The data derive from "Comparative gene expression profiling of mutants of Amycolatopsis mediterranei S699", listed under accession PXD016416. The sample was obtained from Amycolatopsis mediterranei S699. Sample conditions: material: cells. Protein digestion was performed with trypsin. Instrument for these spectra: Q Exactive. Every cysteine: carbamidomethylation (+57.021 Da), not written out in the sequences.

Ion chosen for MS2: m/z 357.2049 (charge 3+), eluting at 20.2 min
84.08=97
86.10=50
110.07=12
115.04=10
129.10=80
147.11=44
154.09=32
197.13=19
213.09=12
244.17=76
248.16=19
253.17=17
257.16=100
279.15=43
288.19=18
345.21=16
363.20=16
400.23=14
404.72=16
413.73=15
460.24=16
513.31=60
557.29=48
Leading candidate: IRKDPDTPK - 0.99
Modified residues: none
Intensity explained: 89%
Bond coverage: 5 of 8
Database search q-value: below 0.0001
Taxon: Amycolatopsis mediterranei
Observed mass: 1068.593 Da
Order taken from the database: I1-D4
Fragment matches:
84.08=97 immonium K-NH3
86.10=50 immonium L/I
110.07=12 unknown
115.04=10 unknown
129.10=80 y1-H2O
147.11=44 y1
154.09=32 unknown
197.13=19 unknown
213.09=12 internal-DP
244.17=76 y2
248.16=19 b4-H2O^2
253.17=17 b2-NH3
257.16=100 b4^2
279.15=43 y5^2
288.19=18 unknown
345.21=16 y3
363.20=16 b6^2
400.23=14 internal-RKD
404.72=16 b7-H2O^2
413.73=15 b7^2
460.24=16 y4
513.31=60 b4
557.29=48 y5